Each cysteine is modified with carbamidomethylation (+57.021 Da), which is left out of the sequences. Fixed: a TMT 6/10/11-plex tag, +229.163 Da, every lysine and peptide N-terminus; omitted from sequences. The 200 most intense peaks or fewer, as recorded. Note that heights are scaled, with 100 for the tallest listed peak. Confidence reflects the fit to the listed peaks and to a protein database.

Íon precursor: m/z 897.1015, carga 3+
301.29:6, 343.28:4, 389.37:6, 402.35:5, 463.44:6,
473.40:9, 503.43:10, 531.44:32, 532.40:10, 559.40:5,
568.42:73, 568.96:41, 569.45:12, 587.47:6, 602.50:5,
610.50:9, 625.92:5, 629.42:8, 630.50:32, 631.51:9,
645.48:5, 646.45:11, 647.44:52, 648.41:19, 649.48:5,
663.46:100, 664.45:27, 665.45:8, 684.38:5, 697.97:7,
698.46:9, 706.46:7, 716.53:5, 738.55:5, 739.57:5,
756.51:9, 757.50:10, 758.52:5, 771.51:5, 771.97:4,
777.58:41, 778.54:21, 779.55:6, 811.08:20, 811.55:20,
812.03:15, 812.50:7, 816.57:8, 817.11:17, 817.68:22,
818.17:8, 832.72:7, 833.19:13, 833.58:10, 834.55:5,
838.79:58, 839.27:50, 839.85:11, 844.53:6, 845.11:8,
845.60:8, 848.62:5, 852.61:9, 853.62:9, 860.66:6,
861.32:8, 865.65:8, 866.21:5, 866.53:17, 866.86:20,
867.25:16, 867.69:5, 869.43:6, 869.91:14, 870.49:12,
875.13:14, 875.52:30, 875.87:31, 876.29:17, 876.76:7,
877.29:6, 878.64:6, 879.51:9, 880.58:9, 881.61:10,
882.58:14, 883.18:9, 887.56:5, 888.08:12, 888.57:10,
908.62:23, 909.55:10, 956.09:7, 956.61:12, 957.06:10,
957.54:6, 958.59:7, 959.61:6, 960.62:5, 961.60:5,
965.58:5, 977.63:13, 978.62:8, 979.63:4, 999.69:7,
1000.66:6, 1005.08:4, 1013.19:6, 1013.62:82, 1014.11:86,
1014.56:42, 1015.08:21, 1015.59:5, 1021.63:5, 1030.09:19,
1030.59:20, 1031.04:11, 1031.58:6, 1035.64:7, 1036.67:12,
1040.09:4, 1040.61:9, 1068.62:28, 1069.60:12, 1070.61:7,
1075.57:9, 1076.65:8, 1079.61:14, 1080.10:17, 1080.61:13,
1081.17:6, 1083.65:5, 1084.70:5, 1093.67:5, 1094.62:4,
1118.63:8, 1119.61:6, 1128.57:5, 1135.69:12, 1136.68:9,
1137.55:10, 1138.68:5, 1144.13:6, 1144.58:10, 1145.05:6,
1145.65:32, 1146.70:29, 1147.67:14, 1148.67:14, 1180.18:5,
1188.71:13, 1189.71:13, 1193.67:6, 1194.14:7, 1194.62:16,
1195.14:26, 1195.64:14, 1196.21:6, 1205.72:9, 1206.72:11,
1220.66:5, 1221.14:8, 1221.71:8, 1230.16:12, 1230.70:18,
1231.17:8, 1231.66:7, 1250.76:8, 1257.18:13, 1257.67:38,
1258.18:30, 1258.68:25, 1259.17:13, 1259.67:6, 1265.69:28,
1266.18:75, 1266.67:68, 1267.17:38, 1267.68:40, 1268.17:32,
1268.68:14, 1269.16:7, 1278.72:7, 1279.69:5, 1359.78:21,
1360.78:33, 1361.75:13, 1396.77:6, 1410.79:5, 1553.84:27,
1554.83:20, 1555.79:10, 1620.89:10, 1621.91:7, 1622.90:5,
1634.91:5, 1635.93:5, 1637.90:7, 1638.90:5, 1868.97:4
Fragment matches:
* 503.43 = y4
* 663.46 = y5 +C
* 1135.69 = y7 +KN[+0.9840]
* 568.42 = y7++
* 1250.76 = y8 +D
* 1410.79 = y9 +C
* 1620.89 = y11 +PL
* 811.08 = y11++
* 1030.09 = y14++ +FMC
* 1079.61 = y15++ +V
* 1144.13 = y16++ +E
* 1194.62 = y17++ +T
* 301.29 = b1 +A
* 402.35 = b2 +T
* 531.44 = b3 +E
* 630.50 = b4 +V
* 908.62 = b6 +FM
* 1068.62 = b7 +C
* 1278.72 = b9 +PL
* 1553.84 = b11 +CD
* 1013.62 = b13++ +KN[+0.9840]
* 1093.67 = b14++ +C
* 1193.67 = b16++ +SL
* 1257.67 = b17++ +Q
* 645.48 = y5-H2O
* 646.45 = y5-NH3
* 777.58 = b5 or b11++
* 532.40 = b3 M+1
* 631.51 = b4 M+1
* 664.45 = y5 M+1
* 909.55 = b6 M+1
* 1069.60 = b7 M+1
* 1136.68 = y7 M+1
* 1279.69 = b9 M+1
* 1554.83 = b11 M+1
* 1621.91 = y11 M+1
Peptide call: ATEVFMCPLCDKN[+0.9840]CSLQR at M+1 (very likely, 90%)
Modified residues: deamidation on N13
Chemical formula: C107[13C]8H188N28[15N]2O35S4
Theoretical neutral mass: 2687.2945 Da
Share of listed intensity explained: 26%
Measured neutral mass: 2688.283 Da (M+1 peak)
Residues the ladder does not order: F5-M6, P8-L9, K12-N13, S15-L16

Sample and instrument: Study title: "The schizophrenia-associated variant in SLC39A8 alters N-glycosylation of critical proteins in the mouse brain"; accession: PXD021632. Sample details: organism: Mus musculus; material: cerebral cortex; time: adult; extract: N-glycopeptides (HILIC and multi-lectin enrichment, PNGase F deglycosylated); fraction: 11. Enzyme used for proteolysis: trypsin. Mass spectrometer: Orbitrap Fusion Lumos. Fragmentation method: CID. Fragments were measured at unit resolution, so match them within 0.5 m/z.